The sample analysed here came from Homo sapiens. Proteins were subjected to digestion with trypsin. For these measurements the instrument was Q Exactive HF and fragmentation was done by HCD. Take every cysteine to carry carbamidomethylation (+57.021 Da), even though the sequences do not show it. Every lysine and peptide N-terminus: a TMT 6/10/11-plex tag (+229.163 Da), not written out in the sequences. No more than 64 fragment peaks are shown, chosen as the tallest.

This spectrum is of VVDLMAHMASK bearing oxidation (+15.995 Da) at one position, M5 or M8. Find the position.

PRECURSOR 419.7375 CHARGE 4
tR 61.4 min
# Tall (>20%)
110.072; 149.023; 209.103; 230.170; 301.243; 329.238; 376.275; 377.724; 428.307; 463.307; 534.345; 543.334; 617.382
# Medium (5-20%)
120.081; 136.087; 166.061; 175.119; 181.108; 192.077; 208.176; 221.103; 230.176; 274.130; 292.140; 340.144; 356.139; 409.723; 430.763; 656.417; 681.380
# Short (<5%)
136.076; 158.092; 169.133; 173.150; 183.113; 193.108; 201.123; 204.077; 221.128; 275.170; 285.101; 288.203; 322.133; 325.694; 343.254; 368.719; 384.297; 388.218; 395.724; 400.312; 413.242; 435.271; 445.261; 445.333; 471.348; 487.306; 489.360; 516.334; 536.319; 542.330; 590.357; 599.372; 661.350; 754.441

M8 is the modified position, so the peptide reads VVDLMAHM(ox)ASK. M8 accounts for y5^2 at 409.723 and y4 at 681.380, which M5 cannot do.

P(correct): 98%
What each peak is: 110.072 = immonium H, 181.108 = internal-AH-CO, 209.103 = internal-AH, 230.170 = cleaved tag, 285.101 = internal-HM(ox), 301.243 = a1, 329.238 = b1, 340.144 = internal-MAH, 356.139 = internal-AHM(ox), 376.275 = y1, 377.724 = y5-CH4SO^2, 400.312 = a2, 409.723 = y5^2, 428.307 = b2, 463.307 = y2, 516.334 = y3-H2O, 534.345 = y3, 543.334 = b3, 617.382 = y4-CH4SO, 656.417 = b4, 681.380 = y4, 754.441 = y5-CH4SO